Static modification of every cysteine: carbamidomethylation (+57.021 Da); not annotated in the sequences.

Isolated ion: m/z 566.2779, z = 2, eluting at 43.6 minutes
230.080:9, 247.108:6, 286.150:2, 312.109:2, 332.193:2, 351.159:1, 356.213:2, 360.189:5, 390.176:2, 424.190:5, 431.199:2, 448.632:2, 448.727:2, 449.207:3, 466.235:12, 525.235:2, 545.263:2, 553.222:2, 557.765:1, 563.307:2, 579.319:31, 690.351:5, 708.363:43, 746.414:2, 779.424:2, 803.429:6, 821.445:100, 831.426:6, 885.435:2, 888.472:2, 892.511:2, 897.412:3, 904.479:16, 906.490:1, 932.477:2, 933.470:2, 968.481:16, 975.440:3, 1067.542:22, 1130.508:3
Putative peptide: YM[Oxidation]LELYQR - 99%
Modified residues: oxidation on M2
Source protein: Bone morphogenetic protein 15 (BMP15, Q6PX77)
Precursor neutral mass: 1130.541 Da
Stretches of unproven order: Y6-R8
Fragment matches: 466.24 y3+, 579.32 y4+, 708.36 y5+, 821.45 y6+, 968.48 y7+, 424.19 b3+, 553.22 b4+, 286.15 y2-NH3+, 449.21 y3-NH3+, 690.35 y5-H2O+, 803.43 y6-H2O+, 904.48 y7-CH4SO+, 360.19 b3-CH4SO+, 525.24 a4+, 557.77 precursor-NH3++, 356.21 int(LEL)

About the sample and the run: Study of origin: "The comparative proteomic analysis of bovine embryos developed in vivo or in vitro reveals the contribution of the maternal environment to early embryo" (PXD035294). organism=Bos taurus. The study compares the proteome of bovine embryos developed in vivo (recovered from superovulated, inseminated donors) with embryos produced in vitro, to assess the maternal contribution to early development. Pools of 4 grade-1 embryos at five stages (4-6 cell, 8-12 cell, morula, compact morula, blastocyst) were analysed by label-free quantitative nanoLC-MS/MS, with 3-4 pools per origin and stage. Recorded for this sample: material: pool of 4 embryos; time: 4-6 cell stage. The proteins underwent trypsin digestion. Instrument of acquisition: timsTOF.